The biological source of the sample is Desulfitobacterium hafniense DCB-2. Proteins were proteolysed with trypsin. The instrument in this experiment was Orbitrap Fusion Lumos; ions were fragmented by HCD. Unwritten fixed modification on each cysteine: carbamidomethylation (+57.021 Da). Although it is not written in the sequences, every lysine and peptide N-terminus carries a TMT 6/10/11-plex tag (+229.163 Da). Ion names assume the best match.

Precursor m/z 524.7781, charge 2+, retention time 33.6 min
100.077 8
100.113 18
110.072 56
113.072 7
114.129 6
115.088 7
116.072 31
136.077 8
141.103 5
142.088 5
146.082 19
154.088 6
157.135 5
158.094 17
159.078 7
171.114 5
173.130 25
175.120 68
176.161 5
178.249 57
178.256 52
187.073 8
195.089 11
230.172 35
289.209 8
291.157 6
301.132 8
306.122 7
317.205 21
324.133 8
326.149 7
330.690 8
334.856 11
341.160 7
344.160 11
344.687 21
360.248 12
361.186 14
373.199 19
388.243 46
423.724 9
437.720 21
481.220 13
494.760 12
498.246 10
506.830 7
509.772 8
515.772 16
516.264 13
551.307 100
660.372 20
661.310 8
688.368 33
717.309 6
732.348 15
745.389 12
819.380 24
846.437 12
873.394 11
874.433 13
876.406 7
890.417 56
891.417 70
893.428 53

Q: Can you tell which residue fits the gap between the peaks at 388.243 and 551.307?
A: Taking the difference yields 163.064, in agreement with tyrosine (Y), residue mass 163.063.

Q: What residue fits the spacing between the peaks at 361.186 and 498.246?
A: The gap comes to 137.060. The residue that fits is histidine (H), residue mass 137.059.

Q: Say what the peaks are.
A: {"y1 +R": 175.120, "y3 +GE": 361.186, "y4 +H": 498.246, "y5 +Y": 661.310, "y6 +A": 732.348, "b1 +S": 317.205, "b2 +A": 388.243, "b3 +Y": 551.307, "b4 +H": 688.368, "b4 2+": 344.687, "b5 +G": 745.389, "b5 2+": 373.199, "b6 +E": 874.433, "b6 2+": 437.720, "y1-NH3": 158.094, "y3-NH3": 344.160, "y4-NH3": 481.220, "a1": 289.209, "a2": 360.248, "a4": 660.372, "a6": 846.437, "parent-H2O 2+": 515.772, "parent-NH3 2+": 516.264, "internal GE-CO": 159.078, "internal GE": 187.073, "internal HG": 195.089, "internal YH": 301.132, "internal HGE-H2O": 306.122, "internal HGE": 324.133, "H immonium": 110.072, "Y immonium": 136.077, "whole tag": 230.172}

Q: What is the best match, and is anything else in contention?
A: SAYHGER - 99%

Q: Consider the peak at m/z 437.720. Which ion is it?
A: Identity of m/z 437.720: b6 2+ - the first 6 residues (SAYHGE), charge 2+.

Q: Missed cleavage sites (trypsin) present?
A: It has none.

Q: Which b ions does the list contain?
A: b1, b2, b3, b4, b5 and b6.

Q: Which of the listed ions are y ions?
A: y1, y3, y4, y5 and y6.